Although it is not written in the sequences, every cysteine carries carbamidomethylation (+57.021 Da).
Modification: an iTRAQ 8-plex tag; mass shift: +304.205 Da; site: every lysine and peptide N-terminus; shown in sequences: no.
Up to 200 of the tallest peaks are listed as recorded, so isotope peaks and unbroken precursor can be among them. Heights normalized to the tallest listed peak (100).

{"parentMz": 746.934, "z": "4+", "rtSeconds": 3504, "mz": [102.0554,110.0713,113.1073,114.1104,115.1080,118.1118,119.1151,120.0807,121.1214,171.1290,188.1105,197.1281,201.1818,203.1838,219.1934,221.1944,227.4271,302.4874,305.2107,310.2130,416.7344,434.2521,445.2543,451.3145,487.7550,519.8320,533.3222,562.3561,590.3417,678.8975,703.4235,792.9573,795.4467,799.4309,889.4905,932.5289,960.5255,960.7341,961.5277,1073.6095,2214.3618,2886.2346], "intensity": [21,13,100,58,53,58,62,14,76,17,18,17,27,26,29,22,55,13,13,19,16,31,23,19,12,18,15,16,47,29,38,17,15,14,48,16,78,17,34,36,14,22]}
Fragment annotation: 451.3145 -> y1, 795.4467 -> y4, 678.8975 -> y6^2, 792.9573 -> y8^2, 434.2521 -> b1, 533.3222 -> b2, 590.3417 -> b3, 703.4235 -> b4, 889.4905 -> b6, 960.5255 -> b7, 1073.6095 -> b8, 932.5289 -> a7, 102.0554 -> Imm-E, 305.2107 -> whole tag, 113.1073 -> tag reporter, 114.1104 -> tag reporter, 115.1080 -> tag reporter, 118.1118 -> tag reporter, 119.1151 -> tag reporter, 121.1214 -> tag reporter, 961.5277 -> b7+i
Candidate: EVGLEGALLTLLDKETDQK - 99%
Modifications: only the fixed ones; Molecular formula: C111[13C]21H226N31[15N]3O42; Theoretical neutral mass: 2983.7209 Da; Intensity explained: 67%; Bonds covered: 11 of 18; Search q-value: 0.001; Order not fixed by the main ion series: E5-G6, L9-L11, L12-D13, K14-E15, T16-Q18

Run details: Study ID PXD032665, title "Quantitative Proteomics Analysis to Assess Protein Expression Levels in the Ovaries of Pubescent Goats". The sample was obtained from Capra hircus. Sample details: strain: Anhui white goat; material: ovary; itraq mix: prepubertal and pubertal ovaries. Proteins were cut into peptides with trypsin. The instrument in this experiment was Q Exactive HF.